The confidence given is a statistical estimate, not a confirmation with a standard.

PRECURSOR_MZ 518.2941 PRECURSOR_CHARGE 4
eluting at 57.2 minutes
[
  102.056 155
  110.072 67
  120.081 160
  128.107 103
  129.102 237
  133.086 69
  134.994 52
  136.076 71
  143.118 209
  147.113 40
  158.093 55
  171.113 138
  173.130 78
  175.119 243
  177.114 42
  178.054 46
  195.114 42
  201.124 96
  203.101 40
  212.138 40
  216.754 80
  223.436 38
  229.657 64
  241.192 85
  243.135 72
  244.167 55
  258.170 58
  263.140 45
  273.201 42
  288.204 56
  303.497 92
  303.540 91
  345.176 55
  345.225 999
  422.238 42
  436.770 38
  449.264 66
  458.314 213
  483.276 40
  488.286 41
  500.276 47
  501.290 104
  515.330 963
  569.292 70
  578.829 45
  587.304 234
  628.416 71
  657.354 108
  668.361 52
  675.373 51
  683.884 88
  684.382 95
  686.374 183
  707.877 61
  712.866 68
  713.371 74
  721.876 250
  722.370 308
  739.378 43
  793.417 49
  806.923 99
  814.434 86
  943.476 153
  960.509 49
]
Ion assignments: 175.119 is y1, 288.204 is y2, 345.225 is y3, 458.314 is y4, 229.657 is y4(2+), 515.330 is y5, 258.170 is y5(2+), 628.416 is y6, 587.304 is b5, 686.374 is b6, 814.434 is b7, 943.476 is b8, 657.354 is b11(2+), 721.876 is b12(2+), 806.923 is b14(2+), 158.093 is y1-NH3, 683.884 is y12-H2O(2+), 684.382 is y12-NH3(2+), 569.292 is b5-H2O, 668.361 is b6-H2O, 712.866 is b12-H2O(2+), 143.118 is internal-LG-CO, 171.113 is internal-LG, 173.130 is internal-SL-CO, 201.124 is internal-SL, 243.135 is internal-LE, 500.276 is internal-EKLE, 102.056 is imm E, 713.371 is b12-H2O(2+) iso1
Sequence: KSLEEVQEKLEELGLGLR (prob. 99%)
Modifications: none; Calculated mass: 2069.1368 Da; Error: +5.0 ppm; Intensity explained: 67%; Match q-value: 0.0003; Residues the ladder does not order: K1-E5, K9-E11

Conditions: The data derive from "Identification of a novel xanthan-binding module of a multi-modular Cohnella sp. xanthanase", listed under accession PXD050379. Taxonomy: Cohnella sp. Sample details: strain: 56 VKM B-36720; genome: JAZDQE000000000; material: culture supernatant (secretome); extract: in-gel tryptic digest. Proteins were subjected to digestion with trypsin. Which instrument and fragmentation? Q Exactive HF and HCD.